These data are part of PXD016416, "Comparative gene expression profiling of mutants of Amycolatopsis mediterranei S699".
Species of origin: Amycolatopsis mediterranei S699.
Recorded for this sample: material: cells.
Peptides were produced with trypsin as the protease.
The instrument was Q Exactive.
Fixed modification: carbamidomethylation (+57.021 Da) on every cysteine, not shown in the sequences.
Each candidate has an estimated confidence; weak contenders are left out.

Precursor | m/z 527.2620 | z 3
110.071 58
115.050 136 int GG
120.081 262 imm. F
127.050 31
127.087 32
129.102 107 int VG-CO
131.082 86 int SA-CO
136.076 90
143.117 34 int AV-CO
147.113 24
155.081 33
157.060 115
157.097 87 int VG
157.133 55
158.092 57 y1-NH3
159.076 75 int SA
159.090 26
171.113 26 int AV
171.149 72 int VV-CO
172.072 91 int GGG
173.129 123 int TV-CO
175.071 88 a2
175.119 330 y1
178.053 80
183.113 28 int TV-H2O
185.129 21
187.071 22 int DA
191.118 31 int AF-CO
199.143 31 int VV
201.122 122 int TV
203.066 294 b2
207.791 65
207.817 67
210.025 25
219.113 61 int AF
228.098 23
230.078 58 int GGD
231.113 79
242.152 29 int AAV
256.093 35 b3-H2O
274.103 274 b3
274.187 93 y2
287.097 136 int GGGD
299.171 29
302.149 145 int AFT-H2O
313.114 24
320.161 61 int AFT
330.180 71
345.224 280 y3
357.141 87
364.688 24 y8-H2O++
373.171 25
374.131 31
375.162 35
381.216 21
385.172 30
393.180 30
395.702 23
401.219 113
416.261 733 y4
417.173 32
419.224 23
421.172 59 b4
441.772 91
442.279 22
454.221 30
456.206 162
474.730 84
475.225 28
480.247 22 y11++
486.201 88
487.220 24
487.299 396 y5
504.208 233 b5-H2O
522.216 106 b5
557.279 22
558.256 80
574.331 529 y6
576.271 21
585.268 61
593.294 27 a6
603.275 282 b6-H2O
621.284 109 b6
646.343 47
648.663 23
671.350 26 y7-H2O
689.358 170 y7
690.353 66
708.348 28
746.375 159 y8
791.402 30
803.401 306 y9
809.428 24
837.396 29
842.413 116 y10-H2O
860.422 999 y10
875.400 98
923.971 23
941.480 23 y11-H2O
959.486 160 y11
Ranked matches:
#1 SDAFTVVGGGDSAAAVR (0.99)
Modifications: none
Elemental formula: C66H106N20O25
Cleavages seen: 15 of 16
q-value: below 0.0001
Protein match: Phosphoglycerate kinase (pgk, A0A9R0NVD3)
Measured neutral mass: 1578.764 Da
Order not shown by the fragments: S1-D2